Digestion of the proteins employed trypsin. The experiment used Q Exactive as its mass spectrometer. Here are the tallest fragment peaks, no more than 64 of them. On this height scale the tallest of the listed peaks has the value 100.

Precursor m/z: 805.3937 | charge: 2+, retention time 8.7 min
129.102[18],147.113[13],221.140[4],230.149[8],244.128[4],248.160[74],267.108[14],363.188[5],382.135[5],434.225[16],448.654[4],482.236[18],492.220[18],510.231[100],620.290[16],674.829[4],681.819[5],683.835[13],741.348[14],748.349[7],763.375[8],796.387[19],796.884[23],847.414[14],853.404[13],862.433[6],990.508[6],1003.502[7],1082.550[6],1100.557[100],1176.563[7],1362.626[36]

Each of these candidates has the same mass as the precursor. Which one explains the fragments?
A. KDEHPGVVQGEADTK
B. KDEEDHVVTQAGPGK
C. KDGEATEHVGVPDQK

Option A. Matched b and y ions stand at 19 for A, 4 for B and 4 for C.

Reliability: confident
Annotation: 147.113 [y1], 248.160 [y2], 363.188 [y3], 434.225 [y4], 620.290 [y6], 748.349 [y7], 847.414 [y8], 1003.502 [y10], 1100.557 [y11], 683.835 [y13^2+], 741.348 [y14^2+], 244.128 [b2], 510.231 [b4], 763.375 [b7], 862.433 [b8], 990.508 [b9], 1176.563 [b11], 1362.626 [b13], 681.819 [b13^2+], 129.102 [y1-18], 230.149 [y2-18], 1082.550 [y11-18], 674.829 [y13-18^2+], 492.220 [b4-18], 482.236 [a4], 796.387 [p-18^2+], 796.884 [p-17^2+], 267.108 [int. EH], 382.135 [int. DEH]